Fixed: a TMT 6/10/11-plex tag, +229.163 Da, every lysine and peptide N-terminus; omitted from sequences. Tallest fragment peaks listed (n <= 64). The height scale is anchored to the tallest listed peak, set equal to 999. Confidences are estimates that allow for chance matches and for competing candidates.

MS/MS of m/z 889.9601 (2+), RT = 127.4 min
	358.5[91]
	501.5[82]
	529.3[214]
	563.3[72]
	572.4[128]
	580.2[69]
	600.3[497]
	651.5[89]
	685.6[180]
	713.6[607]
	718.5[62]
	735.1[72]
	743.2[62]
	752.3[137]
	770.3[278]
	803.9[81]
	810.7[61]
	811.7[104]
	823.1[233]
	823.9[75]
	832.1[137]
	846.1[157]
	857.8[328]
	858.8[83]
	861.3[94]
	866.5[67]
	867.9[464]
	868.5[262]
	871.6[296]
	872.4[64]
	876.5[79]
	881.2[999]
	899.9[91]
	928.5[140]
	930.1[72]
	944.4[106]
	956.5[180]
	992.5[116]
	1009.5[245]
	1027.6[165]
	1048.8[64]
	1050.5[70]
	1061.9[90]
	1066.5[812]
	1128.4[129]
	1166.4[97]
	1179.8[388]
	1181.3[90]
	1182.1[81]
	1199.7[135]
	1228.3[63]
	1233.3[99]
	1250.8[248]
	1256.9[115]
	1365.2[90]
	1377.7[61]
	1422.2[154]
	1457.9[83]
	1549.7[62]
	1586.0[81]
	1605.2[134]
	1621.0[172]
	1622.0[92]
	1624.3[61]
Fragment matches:
| m/z | ion |
|---|---|
| 580.2 | y6 |
| 651.5 | y7 +A |
| 752.3 | y8 +T |
| 1009.5 | y10 +WA |
| 1066.5 | y11 +G |
| 1179.8 | y12 +L |
| 1250.8 | y13 +A |
| 529.3 | b3 +QGN |
| 600.3 | b4 +A |
| 713.6 | b5 +L |
| 770.3 | b6 +G |
| 956.5 | b7 +W |
| 1027.6 | b8 +A |
| 1128.4 | b9 +T |
| 1199.7 | b10 +A |
| 1457.9 | b14 |
| 563.3 | y6-NH3 |
| 992.5 | y10-NH3 |
| 501.5 | a3 |
| 572.4 | a4 |
| 685.6 | a5 |
| 928.5 | a7 |
| 881.2 | p-H2O++ |
Suggested sequence: QGNALGWATAGGSGFR - 0.99
Mods: only the fixed ones | Elemental formula: C75[13C]4H120N23[15N]O23 | Precursor mass error: -0.4 ppm | Bonds covered: 9 of 15 | Neutral mass: 1777.906 Da | Residues the ladder does not order: Q1-N3, G11-G14, F15-R16

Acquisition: Proteolytic enzyme: trypsin. Spectra were recorded on Orbitrap Fusion Lumos using CID fragmentation. Expect fragment mass errors of up to 0.5 m/z.